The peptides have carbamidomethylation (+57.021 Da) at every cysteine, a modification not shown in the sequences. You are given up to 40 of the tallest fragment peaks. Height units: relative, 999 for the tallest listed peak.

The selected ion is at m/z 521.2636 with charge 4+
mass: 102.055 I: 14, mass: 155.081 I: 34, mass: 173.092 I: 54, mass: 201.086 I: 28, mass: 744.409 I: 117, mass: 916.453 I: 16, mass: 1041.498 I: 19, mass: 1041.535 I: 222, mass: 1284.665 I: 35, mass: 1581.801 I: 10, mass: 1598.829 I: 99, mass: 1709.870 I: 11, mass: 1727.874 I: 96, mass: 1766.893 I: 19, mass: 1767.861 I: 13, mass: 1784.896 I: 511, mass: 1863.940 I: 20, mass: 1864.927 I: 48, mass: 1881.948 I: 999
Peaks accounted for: y7 = 744.409; y9 = 916.453; y13 = 1284.665; y16 = 1598.829; y17 = 1727.874; y18 = 1784.896; y19 = 1881.948; b2 = 201.086; y16-NH3 = 1581.801; y17-H2O = 1709.870; y18-H2O = 1766.893; y18-NH3 = 1767.861; y19-H2O = 1863.940; y19-NH3 = 1864.927; a2 = 173.092; int(PG) = 155.081; immonium E = 102.055
Likeliest peptide: AEPGEGTRPATVGDSSARPAR
How sure: strong, 90%
Chemical formula: C84H140N30O32 | Error: +0.1 ppm | Matched intensity: 90% | Backbone bonds with an ion: 7 of 20 | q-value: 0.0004 | Observed mass: 2081.025 Da | Order taken from the database: A1-E2, G6-R8, P9-V12, G13-D14, S15-R21

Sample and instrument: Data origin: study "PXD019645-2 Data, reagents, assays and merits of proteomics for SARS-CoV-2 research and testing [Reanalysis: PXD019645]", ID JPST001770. Protein cleavage by trypsin. Analysis was carried out on Orbitrap Fusion Lumos.